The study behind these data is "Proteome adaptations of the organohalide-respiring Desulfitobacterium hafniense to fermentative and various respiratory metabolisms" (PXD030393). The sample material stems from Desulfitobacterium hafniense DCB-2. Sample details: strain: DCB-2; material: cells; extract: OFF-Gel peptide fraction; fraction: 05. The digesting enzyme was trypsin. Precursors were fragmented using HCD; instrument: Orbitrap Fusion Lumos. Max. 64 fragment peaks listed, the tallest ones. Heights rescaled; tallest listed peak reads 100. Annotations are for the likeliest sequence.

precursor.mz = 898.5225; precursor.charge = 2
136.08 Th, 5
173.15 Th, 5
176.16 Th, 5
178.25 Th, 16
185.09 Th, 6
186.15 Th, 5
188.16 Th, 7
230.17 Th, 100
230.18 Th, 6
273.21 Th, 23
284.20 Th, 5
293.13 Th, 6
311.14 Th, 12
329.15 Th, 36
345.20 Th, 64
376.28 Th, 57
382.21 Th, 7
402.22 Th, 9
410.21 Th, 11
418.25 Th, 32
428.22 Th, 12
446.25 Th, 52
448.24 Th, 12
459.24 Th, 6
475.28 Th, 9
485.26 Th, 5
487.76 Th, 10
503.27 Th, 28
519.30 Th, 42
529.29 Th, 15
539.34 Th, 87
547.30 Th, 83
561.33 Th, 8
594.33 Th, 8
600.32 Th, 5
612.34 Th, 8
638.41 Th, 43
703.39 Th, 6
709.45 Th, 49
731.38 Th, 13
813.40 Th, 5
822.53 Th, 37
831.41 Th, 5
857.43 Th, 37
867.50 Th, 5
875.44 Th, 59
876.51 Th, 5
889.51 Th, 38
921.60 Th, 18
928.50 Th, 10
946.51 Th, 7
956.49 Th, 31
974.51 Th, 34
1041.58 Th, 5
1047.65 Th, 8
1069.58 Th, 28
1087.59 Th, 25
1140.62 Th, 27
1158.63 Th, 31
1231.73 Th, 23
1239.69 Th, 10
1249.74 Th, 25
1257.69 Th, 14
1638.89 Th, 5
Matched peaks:
136.08: immonium Y
230.17: tag ion
284.20: int. VLA
311.14: int. P[+15.9949]SQ-18
329.15: int. P[+15.9949]SQ
345.20: b1
376.28: y1
418.25: a2
428.22: int. P[+15.9949]SQV
446.25: b2
519.30: a3
529.29: b3-18
539.34: y2
547.30: b3
612.34: int. P[+15.9949]SQVLA
638.41: y3
709.45: y4
822.53: y5
857.43: b6-18
875.44: b6
889.51: prec-18^2
921.60: y6
946.51: a7
956.49: b7-18
974.51: b7
1069.58: b8-18
1087.59: b8
1140.62: b9-18
1158.63: b9
1231.73: y9-18
1239.69: b10-18
1249.74: y9
1257.69: b10
Peptide: [+229.1629]-DTTP[+15.9949]SQVLAVYK[+229.1629]
ID confidence: long shot, 25%
Other candidates: -
Neutral mass: 1795.030 Da